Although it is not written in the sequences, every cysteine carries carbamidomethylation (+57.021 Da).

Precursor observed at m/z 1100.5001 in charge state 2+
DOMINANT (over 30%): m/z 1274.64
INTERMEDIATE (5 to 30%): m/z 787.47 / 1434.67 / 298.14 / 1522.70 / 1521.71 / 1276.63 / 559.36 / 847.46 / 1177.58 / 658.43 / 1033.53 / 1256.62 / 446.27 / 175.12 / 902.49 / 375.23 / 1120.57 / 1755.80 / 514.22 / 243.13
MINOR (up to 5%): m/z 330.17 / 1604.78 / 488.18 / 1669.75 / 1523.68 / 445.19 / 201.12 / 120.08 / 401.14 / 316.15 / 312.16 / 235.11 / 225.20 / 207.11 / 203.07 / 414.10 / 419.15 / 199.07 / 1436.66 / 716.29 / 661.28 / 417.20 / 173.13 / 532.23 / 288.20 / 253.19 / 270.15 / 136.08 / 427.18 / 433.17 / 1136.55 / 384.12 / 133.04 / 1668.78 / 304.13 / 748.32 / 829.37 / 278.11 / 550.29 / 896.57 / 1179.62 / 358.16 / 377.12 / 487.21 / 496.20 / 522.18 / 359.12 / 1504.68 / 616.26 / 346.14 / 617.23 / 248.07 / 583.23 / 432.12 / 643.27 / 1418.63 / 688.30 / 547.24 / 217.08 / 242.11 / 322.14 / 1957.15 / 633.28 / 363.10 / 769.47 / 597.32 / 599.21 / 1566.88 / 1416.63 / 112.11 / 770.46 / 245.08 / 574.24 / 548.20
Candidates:
* DSLESFSCPGSMDEVLASLR (99%)
Formula: C91H146N24O35S2
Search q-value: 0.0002
Labelled peaks: 120.08 is immonium F, 133.04 is immonium C(cam), 173.13 is int SL-CO, 175.12 is y1, 199.07 is int ES-H2O, 201.12 is int SL, 203.07 is b2, 207.11 is int SF-CO, 217.08 is int ES, 235.11 is int SF, 242.11 is int PGS, 243.13 is int LE, 245.08 is int DE, 248.07 is int SC, 288.20 is y2, 298.14 is b3-H2O, 304.13 is int SFS-H2O, 312.16 is int SLE-H2O, 316.15 is b3, 322.14 is int SFS, 330.17 is int SLE, 375.23 is y3, 417.20 is a4, 427.18 is b4-H2O, 445.19 is b4, 446.27 is y4, 488.18 is int PGSMD, 514.22 is b5-H2O, 532.23 is b5, 559.36 is y5, 658.43 is y6, 661.28 is b6-H2O, 748.32 is b7-H2O, 769.47 is y7-H2O, 787.47 is y7, 902.49 is y8, 1033.53 is y9, 1120.57 is y10, 1177.58 is y11, 1256.62 is y12-H2O, 1274.64 is y12, 1434.67 is y13, 1504.68 is y14-NH3, 1521.71 is y14, 1668.78 is y15, 1755.80 is y16

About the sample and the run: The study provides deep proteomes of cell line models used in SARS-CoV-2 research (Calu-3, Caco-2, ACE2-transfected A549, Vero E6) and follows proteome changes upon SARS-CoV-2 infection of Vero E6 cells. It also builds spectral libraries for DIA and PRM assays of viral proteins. Sample conditions: material: cells. Enzymatic digestion was performed using trypsin. MS instrument: Orbitrap Fusion Lumos.